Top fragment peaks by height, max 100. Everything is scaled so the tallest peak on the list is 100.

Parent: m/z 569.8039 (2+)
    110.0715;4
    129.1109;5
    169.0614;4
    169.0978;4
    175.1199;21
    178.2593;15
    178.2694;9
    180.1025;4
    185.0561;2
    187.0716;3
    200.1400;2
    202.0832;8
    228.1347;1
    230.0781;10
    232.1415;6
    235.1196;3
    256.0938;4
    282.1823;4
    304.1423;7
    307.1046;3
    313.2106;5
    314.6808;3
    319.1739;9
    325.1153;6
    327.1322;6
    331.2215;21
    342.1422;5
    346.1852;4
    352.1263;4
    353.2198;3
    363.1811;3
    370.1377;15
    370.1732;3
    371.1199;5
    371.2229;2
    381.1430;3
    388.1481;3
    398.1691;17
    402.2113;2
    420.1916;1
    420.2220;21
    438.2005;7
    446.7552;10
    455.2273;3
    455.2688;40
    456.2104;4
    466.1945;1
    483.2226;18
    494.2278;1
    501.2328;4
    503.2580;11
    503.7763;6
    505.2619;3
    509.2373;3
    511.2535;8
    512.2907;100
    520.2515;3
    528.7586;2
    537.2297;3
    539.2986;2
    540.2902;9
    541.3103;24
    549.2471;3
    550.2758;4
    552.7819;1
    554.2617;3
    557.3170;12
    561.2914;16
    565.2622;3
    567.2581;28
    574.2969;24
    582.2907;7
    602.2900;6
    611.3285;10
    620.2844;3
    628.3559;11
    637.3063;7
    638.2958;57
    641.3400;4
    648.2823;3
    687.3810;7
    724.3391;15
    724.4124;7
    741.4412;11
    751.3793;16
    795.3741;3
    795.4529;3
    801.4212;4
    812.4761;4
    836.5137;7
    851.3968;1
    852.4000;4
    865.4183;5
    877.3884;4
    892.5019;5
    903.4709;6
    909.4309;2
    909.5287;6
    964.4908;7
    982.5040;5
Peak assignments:
175.1199 y(1)+
331.2215 y(2)+
557.3170 y(4)+
628.3559 y(5)+
314.6808 y(5)++
741.4412 y(6)+
371.2229 y(6)++
812.4761 y(7)+
909.5287 y(8)+
455.2688 y(8)++
512.2907 y(9)++
230.0781 b(2)+
327.1322 b(3)+
398.1691 b(4)+
511.2535 b(5)+
582.2907 b(6)+
964.4908 b(9)+
313.2106 y(2)-H2O+
540.2902 y(4)-NH3+
611.3285 y(5)-NH3+
724.4124 y(6)-NH3+
795.4529 y(7)-NH3+
892.5019 y(8)-NH3+
446.7552 y(8)-NH3++
503.7763 y(9)-NH3++
381.1430 b(4)-NH3+
494.2278 b(5)-NH3+
565.2622 b(6)-NH3+
202.0832 a(2)+
370.1732 a(4)+
561.2914 parent-NH3++
169.0978 int(PA)
282.1823 int(PAL)
353.2198 int(PALA)
Candidate: DNPALAPERR (firm)
Theoretical neutral mass: 1137.5891 Da
Bonds covered: 8 of 9
Protein match: Alpha-glucosidase protein (aglA, Q2KCC1)
Organism: Rhizobium etli
Probable co-eluting peptide: EGSNLAM(ox)TSGR/2 at m/z 569.76, with b(2)+ 187.0716, y(2)+ 232.1415, y(3)+ 319.1739, b(4)+ 388.1481, y(4)+ 420.2220, b(5)+ 501.2328, y(5)+ 567.2581, y(6)+ 638.2958, y(7)+ 751.3793, y(8)+ 865.4183

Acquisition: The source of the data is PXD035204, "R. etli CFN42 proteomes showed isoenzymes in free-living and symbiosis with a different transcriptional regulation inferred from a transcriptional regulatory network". organism=Rhizobium etli CFN 42. Experimental condition: strain: CFN42; material: bacteroids from root nodules; setting: symbiosis with Phaseolus vulgaris; time: 18 days post-inoculation. Enzymatic digestion was performed using trypsin. Recorded with HCD fragmentation (instrument: LTQ).